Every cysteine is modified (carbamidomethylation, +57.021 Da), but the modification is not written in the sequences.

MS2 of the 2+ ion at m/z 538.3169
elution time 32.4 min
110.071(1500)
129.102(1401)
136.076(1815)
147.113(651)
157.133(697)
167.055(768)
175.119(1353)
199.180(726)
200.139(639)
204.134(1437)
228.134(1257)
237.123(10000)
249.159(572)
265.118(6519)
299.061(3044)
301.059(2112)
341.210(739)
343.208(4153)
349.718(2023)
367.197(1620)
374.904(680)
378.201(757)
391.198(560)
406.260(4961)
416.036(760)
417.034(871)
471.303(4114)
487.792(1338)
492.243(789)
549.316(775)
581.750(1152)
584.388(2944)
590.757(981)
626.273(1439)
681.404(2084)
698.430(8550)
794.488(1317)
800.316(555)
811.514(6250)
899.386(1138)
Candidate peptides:
* TYINLKPAR, near certain, 99%
Modifications: none
Monoisotopic mass: 1074.6186 Da
Explained intensity: 72%
Protein match: CUE domain-containing protein 2 (CUEDC2, Q9H467)
Residues: 274-282
Measured neutral mass: 1074.619 Da
What each peak is:
136.076  immonium Y
175.119  y_1
200.139  IN-CO internal
228.134  IN internal
237.123  a_2
265.118  b_2
343.208  y_3
349.718  y_6^2+
378.201  b_3
391.198  YIN internal
406.260  y_7^2+
471.303  y_4
487.792  y_8^2+
492.243  b_4
584.388  y_5
681.404  y_6-NH3
698.430  y_6
794.488  y_7-NH3
811.514  y_7

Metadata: Sample origin: Homo sapiens. Precursor fragmentation: HCD.